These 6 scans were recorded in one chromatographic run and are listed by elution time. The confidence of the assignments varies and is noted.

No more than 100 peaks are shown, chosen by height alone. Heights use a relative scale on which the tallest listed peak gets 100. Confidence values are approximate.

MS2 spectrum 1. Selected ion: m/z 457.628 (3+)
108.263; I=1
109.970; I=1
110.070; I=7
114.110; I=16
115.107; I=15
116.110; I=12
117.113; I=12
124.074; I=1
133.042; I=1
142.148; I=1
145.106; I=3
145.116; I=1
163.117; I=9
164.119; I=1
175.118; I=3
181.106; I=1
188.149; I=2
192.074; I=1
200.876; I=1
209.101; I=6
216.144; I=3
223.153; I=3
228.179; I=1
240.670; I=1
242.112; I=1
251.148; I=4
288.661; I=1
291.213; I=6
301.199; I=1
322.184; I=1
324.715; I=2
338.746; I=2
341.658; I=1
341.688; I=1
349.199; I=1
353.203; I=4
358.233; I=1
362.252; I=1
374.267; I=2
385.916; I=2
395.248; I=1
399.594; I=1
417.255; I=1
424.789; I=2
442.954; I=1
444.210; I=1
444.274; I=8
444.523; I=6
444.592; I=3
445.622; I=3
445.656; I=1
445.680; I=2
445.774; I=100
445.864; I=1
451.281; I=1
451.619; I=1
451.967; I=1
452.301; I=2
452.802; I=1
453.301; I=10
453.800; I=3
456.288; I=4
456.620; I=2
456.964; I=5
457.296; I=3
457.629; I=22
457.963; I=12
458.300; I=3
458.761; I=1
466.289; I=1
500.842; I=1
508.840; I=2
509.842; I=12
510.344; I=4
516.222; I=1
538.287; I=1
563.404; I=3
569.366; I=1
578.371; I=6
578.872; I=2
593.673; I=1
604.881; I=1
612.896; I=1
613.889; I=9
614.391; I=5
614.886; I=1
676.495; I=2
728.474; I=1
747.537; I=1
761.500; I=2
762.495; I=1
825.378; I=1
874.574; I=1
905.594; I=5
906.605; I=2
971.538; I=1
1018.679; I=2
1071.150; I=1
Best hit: [iTRAQ4plex]-AWRHLK[iTRAQ4plex]K[iTRAQ4plex]
Estimated confidence: tentative
Lower-ranked matches: -
Peak identities:
* 110.070 = imm(H)
* 114.110 = reporter
* 115.107 = reporter
* 116.110 = reporter
* 117.113 = reporter
* 145.106 = intact tag
* 188.149 = a1
* 216.144 = b1
* 291.213 = y1
* 338.746 = y3^2+
* 385.916 = y6^3+
* 451.619 = precursor-H2O^3+
* 457.629 = precursor^3+
* 457.963 = precursor^3+ iso1
* 458.300 = precursor^3+ iso2
* 563.404 = y2
* 578.371 = y6^2+
* 578.872 = y6^2+ iso1
* 676.495 = y3

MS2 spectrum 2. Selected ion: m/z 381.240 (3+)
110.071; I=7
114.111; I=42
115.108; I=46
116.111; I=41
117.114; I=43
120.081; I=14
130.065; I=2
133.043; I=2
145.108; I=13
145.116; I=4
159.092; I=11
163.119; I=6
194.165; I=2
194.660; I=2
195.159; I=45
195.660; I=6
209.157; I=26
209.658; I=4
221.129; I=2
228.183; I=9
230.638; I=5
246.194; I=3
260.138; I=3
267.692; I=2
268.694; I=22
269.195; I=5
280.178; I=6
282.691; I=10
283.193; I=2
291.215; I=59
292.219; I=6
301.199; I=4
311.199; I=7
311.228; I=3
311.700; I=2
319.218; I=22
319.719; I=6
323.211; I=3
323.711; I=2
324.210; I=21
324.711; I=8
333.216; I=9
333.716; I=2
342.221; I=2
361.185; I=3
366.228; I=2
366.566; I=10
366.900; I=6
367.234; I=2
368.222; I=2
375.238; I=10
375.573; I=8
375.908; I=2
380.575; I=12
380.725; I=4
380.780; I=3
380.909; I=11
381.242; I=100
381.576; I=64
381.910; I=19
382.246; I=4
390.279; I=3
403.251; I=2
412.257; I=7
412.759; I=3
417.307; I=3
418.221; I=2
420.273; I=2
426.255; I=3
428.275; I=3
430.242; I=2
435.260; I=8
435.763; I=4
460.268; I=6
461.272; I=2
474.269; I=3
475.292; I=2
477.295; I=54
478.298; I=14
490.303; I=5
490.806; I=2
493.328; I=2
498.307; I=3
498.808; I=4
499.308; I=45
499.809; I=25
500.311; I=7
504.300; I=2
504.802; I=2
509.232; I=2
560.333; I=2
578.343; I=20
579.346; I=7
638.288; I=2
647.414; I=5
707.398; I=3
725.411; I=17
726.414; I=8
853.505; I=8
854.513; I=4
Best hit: no confident match

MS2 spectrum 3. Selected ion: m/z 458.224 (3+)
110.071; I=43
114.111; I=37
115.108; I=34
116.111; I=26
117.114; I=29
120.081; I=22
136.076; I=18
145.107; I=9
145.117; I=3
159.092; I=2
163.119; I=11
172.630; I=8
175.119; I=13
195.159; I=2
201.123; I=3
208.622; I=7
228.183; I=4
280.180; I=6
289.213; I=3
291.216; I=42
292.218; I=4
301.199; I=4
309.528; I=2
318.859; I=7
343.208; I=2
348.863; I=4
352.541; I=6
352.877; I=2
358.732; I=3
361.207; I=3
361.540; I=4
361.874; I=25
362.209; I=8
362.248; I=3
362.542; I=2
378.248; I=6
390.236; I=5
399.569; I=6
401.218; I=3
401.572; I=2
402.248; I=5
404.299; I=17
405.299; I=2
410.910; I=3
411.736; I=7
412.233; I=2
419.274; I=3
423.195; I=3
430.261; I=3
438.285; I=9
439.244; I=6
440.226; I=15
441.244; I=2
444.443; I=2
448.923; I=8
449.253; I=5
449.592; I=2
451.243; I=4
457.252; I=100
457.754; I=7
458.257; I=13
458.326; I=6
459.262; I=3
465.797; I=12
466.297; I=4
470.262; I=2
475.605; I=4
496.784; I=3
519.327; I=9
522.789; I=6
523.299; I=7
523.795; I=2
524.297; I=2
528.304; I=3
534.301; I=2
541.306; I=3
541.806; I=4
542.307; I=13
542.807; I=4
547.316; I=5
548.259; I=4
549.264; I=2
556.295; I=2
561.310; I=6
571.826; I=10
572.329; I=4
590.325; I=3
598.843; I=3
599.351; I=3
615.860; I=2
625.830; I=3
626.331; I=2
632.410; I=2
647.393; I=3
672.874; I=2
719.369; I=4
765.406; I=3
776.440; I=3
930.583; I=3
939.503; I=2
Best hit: unknown

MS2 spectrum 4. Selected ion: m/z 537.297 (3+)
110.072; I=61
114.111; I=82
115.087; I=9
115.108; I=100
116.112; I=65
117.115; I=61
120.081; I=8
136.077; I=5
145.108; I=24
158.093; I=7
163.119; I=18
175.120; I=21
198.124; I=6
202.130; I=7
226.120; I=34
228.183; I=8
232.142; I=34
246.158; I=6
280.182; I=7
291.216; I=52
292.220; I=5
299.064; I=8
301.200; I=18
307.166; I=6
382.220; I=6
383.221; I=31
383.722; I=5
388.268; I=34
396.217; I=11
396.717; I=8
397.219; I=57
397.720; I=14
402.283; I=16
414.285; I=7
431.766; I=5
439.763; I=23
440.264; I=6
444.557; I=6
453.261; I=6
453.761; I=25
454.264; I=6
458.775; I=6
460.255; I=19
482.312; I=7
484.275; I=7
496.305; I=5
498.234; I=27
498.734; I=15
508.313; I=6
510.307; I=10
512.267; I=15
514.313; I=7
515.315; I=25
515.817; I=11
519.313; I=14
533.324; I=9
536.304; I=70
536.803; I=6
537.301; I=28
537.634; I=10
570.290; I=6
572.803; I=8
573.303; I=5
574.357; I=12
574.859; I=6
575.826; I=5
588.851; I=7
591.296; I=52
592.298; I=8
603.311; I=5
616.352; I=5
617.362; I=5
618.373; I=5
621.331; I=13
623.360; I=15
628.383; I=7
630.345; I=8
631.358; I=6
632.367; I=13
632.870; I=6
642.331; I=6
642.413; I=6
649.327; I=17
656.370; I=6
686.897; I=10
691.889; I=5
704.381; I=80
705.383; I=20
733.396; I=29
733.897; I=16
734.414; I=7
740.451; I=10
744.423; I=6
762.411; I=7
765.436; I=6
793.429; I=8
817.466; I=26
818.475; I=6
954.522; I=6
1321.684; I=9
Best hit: not identified

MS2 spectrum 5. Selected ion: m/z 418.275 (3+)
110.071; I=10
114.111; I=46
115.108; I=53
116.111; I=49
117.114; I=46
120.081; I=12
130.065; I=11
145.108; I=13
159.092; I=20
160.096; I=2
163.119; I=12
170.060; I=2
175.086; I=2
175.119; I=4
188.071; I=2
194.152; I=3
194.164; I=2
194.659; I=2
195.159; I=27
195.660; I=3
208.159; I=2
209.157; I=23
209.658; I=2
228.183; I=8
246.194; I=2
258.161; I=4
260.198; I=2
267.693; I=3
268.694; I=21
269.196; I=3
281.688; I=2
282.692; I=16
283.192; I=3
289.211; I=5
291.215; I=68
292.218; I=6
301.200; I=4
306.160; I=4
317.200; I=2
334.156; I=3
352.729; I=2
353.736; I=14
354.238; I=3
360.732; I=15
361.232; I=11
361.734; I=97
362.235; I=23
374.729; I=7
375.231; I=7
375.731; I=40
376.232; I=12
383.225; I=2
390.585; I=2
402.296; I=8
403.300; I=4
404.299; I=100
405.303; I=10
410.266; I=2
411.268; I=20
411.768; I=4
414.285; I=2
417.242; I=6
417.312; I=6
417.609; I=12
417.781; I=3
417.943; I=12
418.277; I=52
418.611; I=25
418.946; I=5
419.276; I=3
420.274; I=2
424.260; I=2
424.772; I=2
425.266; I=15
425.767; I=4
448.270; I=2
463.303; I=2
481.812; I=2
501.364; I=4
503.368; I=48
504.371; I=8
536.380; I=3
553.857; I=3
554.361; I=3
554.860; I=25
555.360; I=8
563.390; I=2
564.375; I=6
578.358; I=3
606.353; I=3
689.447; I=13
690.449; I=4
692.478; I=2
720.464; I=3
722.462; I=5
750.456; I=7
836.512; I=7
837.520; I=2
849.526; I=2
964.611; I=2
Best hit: none found

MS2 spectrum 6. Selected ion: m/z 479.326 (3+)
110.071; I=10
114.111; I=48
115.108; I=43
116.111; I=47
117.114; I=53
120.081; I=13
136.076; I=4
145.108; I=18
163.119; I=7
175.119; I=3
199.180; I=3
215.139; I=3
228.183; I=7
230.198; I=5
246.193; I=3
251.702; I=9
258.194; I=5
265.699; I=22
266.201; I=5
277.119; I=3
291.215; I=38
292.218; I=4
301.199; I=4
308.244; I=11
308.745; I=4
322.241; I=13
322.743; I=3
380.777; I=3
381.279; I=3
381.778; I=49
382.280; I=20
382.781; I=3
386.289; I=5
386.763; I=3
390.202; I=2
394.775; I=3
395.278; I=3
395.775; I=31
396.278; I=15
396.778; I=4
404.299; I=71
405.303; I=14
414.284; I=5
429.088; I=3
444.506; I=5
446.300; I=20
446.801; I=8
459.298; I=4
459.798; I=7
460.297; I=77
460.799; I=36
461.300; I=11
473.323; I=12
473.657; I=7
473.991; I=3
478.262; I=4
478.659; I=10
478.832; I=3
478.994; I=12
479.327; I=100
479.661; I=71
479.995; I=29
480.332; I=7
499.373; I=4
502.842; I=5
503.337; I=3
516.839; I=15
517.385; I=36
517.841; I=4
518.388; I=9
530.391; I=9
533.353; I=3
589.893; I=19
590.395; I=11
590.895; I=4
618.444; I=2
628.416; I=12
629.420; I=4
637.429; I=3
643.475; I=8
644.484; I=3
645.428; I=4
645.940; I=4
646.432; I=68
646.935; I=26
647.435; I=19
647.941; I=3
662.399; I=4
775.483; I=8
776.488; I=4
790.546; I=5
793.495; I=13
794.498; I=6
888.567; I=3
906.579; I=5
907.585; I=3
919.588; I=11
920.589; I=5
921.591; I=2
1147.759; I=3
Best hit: [iTRAQ4plex]-LK[iTRAQ4plex]LFEILK[iTRAQ4plex]
Estimated confidence: fairly confident
Lower-ranked matches: -
Peak identities:
* 114.111 = reporter
* 115.108 = reporter
* 116.111 = reporter
* 117.114 = reporter
* 120.081 = imm(F)
* 145.108 = intact tag
* 230.198 = a1
* 258.194 = b1
* 265.699 = b2^2+
* 266.201 = b2^2+ iso1
* 277.119 = FE internal
* 291.215 = y1
* 292.218 = y1 iso1
* 322.241 = b3^2+
* 322.743 = b3^2+ iso1
* 386.289 = y2-H2O
* 390.202 = LFE internal
* 395.775 = b4^2+
* 396.278 = b4^2+ iso1
* 396.778 = b4^2+ iso2
* 404.299 = y2
* 405.303 = y2 iso1
* 460.297 = b5^2+
* 460.799 = b5^2+ iso1
* 461.300 = b5^2+ iso2
* 473.323 = precursor-H2O^3+
* 473.657 = precursor-H2O^3+ iso1
* 473.991 = precursor-H2O^3+ iso2
* 479.327 = precursor^3+
* 479.661 = precursor^3+ iso1
* 479.995 = precursor^3+ iso2
* 480.332 = precursor^3+ iso3
* 499.373 = y3-H2O
* 516.839 = b6^2+
* 517.385 = y3
* 518.388 = y3 iso1
* 530.391 = b2
* 589.893 = y7^2+
* 590.395 = y7^2+ iso1
* 590.895 = y7^2+ iso2
* 628.416 = y4-H2O
* 629.420 = y4-H2O iso1
* 643.475 = b3
* 644.484 = b3 iso1
* 646.432 = y4
* 647.435 = y4 iso1
* 662.399 = K[iTRAQ4plex]LFE internal
* 775.483 = y5-H2O
* 776.488 = y5-H2O iso1
* 790.546 = b4
* 793.495 = y5
* 794.498 = y5 iso1
* 888.567 = y6-H2O
* 906.579 = y6
* 907.585 = y6 iso1
* 919.588 = b5
* 920.589 = b5 iso1
* 921.591 = b5 iso2

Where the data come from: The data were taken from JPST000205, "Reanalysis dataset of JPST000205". The sample material stems from Homo sapiens. Peptides were produced with trypsin as the protease. Instrument used: LTQ Orbitrap Velos.